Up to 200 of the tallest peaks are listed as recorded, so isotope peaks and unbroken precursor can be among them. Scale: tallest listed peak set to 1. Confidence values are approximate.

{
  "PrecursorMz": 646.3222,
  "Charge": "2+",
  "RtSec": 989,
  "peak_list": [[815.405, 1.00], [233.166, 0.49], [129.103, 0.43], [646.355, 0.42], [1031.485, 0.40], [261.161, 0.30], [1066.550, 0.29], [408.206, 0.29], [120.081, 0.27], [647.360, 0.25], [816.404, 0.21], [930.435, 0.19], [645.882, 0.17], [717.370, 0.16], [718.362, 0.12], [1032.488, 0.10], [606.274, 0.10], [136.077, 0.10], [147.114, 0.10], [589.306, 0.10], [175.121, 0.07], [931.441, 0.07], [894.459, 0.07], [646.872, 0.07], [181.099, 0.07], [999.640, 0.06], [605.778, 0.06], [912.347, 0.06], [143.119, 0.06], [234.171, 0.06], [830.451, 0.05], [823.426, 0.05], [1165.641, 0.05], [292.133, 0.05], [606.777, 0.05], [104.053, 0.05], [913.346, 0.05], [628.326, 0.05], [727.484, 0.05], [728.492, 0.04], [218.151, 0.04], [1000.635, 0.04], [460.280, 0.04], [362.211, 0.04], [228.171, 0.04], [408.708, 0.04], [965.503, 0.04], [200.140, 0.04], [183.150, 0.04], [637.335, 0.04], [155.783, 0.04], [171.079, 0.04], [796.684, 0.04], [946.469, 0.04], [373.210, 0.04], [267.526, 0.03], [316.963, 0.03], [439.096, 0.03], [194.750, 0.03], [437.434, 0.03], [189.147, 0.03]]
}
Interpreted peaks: [(175.121, "y1"), (589.306, "y5"), (718.362, "y6"), (815.405, "y7"), (408.206, "y7²⁺"), (930.435, "y8"), (1031.485, "y9"), (261.161, "b2"), (362.211, "b3"), (233.166, "a2"), (120.081, "imm. F"), (234.171, "a2 iso1"), (408.708, "y7²⁺ iso1"), (816.404, "y7 iso1"), (931.441, "y8 iso1"), (1032.488, "y9 iso1")]
Peptide candidates:
1) FLTDPEANQTR (firm, 99%)
PTMs: none | Chemical formula: C55H86N16O20 | Calculated monoisotopic mass: 1290.6204 Da | Precursor error: +7.3 ppm | Bond coverage: 6 of 10 | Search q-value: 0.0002 | Order not fixed by the main ion series: F1-L2, A7-T10

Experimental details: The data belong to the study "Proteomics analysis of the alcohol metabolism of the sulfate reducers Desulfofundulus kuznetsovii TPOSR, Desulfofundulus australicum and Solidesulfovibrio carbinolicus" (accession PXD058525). Mid-exponential cells pelleted, sonicated, reduced (DTT), urea-denatured, acrylamide-alkylated, protein aggregation capture on magnetic beads, on-bead trypsin digestion, C8 cleanup; label-free nLC-MS/MS on Orbitrap Exploris 480. Conditions of this sample: material: cells; genotype: wild type; treatment: electron donor: ethanol; dose: 20 mM; medium: sulfate basal medium with cobalt and vitamin B12; time: mid-exponential phase. Enzymatic digestion was performed using trypsin. Spectra were recorded on Orbitrap Exploris 480 using HCD fragmentation.